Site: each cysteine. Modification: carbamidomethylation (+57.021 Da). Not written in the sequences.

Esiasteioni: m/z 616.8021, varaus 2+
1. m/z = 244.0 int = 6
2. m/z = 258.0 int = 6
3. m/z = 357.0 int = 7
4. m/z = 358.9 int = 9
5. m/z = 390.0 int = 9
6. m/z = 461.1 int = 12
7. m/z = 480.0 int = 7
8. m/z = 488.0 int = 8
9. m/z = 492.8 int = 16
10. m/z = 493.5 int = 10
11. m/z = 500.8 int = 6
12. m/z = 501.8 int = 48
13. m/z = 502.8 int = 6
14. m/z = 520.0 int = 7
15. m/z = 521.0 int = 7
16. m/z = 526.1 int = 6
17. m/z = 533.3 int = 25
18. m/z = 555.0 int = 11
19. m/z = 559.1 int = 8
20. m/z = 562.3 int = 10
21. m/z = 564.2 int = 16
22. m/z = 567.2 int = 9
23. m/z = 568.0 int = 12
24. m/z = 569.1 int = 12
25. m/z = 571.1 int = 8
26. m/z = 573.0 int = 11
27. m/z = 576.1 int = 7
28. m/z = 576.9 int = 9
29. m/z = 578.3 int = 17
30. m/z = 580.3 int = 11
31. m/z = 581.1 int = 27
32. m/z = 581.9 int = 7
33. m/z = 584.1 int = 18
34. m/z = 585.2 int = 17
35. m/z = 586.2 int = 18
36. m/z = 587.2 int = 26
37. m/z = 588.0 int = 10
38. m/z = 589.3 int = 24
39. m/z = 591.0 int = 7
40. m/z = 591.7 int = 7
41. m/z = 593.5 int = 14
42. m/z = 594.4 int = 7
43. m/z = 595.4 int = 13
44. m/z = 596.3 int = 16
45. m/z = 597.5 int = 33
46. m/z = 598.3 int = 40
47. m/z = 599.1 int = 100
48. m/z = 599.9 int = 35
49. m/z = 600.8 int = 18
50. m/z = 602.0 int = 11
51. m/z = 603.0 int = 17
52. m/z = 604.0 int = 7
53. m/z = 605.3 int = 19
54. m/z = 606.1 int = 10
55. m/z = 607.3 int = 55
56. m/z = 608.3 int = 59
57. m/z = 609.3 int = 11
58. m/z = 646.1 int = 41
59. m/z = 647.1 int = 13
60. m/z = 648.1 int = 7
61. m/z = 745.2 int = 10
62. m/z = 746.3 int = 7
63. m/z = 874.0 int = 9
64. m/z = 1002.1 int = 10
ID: MVQEVGQAGADK (99%)
Error: +2.4 ppm
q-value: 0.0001
Measured neutral mass: 1231.590 Da
What each peak is: 244.0 y2-H2O, 358.9 b3, 390.0 y4, 461.1 y5, 488.0 b4, 501.8 y10++, 559.1 a5, 569.1 b5-H2O, 571.1 y6-H2O, 587.2 b5, 588.0 b5 isotope, 589.3 y6, 607.3 precursor-H2O++, 646.1 y7, 647.1 y7 isotope, 745.2 y8

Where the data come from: Proteins were digested with trypsin. The data were collected using CID fragmentation. Fragments were measured at unit resolution, so match them within 0.5 m/z.